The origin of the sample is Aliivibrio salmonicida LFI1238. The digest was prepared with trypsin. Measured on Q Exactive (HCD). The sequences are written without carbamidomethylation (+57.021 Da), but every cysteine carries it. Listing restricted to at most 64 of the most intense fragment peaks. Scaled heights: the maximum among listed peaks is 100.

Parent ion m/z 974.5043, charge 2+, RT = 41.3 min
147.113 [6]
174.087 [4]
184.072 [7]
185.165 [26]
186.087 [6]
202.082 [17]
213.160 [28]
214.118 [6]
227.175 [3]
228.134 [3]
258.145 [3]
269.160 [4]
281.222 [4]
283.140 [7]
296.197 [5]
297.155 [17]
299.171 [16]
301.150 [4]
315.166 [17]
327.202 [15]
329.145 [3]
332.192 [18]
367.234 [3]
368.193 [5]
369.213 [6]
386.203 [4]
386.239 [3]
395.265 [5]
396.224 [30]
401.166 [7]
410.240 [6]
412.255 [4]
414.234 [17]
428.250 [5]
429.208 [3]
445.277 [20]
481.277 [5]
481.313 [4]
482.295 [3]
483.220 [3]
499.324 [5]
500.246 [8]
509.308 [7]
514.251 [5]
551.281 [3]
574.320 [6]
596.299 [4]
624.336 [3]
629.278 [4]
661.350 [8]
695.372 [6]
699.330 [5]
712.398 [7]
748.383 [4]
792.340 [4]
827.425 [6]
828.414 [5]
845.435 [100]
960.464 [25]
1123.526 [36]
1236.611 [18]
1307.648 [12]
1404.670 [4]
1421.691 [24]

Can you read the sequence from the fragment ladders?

With m/z 974.5043 and charge 2+, the precursor has a neutral mass of 1946.994 Da.

We read the y series from the C-terminus, starting from water plus a proton (19.018):
y1 147.113: +128.095 = K
y3 332.192: +185.079 = possibly A + N, or G + Q
y4 445.277: +113.085 = L/I
y5 574.320: +129.043 = E
y6 661.350: +87.030 = S
y7 748.383: +87.033 = S
y8 845.435: +97.052 = P
y9 960.464: +115.029 = D
y10 1123.526: +163.062 = Y
y11 1236.611: +113.085 = L/I
y12 1307.648: +71.037 = A
y13 1421.691: +114.043 = N
From the final y ion to the full peptide (MH+): 526.31 = a gap, left open

b series, read from the N-terminus, beginning at a proton (1.007):
b2 213.160: +212.153 = possibly L/I + V
b3 327.202: +114.042 = N
b4 414.234: +87.032 = S
b? 712.398: +298.164 = a gap, left open

The complement of y 1421.691 lies 113.08 from b 414.234: L/I

So far the sequence reads [gap 212.153]NSLNALYDPSSEL[gap 185.079]K, with masses in place of the unread parts. Each L may be isoleucine.

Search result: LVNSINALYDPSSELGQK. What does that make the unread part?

LV accounts for the 212.153 gap (calc. 212.152).
GQ accounts for the 185.079 gap (calc. 185.080).
The whole peptide comes to 1946.995 Da, against 1946.994 measured.

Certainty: confident, 99%
Fragment annotation: [(845.435, "y8"), (1123.526, "y10"), (396.224, "b4-H2O"), (213.160, "b2"), (185.165, "a2"), (960.464, "y9"), (1421.691, "y13"), (445.277, "y4"), (332.192, "y3"), (1236.611, "y11"), (315.166, "y3-NH3"), (414.234, "b4"), (202.082, "int NS"), (299.171, "int INA"), (327.202, "b3"), (1307.648, "y12"), (661.350, "y6"), (712.398, "b7"), (509.308, "b5-H2O"), (401.166, "int PSSE"), (184.072, "int NS-H2O"), (283.140, "int VNS-H2O"), (827.425, "y8-H2O"), (695.372, "b7-NH3"), (574.320, "y5"), (147.113, "y1"), (186.087, "int NA"), (214.118, "int VN"), (514.251, "int PSSEL"), (428.250, "y4-NH3"), (828.414, "y8-NH3"), (748.383, "y7"), (301.150, "int VNS"), (174.087, "int NS-CO"), (1404.670, "y13-NH3"), (386.203, "int SINA"), (412.255, "int INAL"), (386.239, "a4"), (624.336, "b6-NH3"), (429.208, "int NSIN"), (258.145, "y2-NH3"), (228.134, "int IN")]